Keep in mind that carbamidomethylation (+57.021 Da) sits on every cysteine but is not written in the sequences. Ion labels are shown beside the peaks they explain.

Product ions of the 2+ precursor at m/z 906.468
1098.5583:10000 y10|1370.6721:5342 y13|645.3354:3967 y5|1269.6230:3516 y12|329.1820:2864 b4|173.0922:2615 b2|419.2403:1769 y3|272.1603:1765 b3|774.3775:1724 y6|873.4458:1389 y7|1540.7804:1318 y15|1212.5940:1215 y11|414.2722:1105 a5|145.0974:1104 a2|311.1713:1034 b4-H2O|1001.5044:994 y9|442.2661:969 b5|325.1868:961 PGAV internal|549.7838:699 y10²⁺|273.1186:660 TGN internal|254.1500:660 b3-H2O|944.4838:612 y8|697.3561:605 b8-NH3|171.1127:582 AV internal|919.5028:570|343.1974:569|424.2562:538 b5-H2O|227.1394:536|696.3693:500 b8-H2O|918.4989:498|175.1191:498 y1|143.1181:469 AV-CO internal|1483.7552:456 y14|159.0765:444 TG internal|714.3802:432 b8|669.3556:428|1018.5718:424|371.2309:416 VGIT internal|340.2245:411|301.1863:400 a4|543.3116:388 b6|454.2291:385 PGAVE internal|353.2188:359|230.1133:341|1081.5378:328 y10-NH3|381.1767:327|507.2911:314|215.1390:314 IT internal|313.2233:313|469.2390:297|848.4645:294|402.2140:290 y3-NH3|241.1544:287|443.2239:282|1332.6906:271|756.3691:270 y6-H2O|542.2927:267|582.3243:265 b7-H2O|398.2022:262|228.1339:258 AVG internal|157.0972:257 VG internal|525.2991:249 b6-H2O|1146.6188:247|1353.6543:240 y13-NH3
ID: TAVGITGNPGAVEPEPFR (99%)
Modifications: none
Bonds covered: 14 of 17
Source protein: Phospho-2-dehydro-3-deoxyheptonate aldolase (aroF, Q1CZH7)
Species: Myxococcus xanthus
Precursor neutral mass: 1810.921 Da

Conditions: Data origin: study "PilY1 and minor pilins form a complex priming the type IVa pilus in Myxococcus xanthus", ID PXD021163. The origin of the sample is Myxococcus xanthus DK 1622. The sample: strain: DK1622 derivative. Digestion of the proteins employed trypsin. Acquisition instrument: Q Exactive.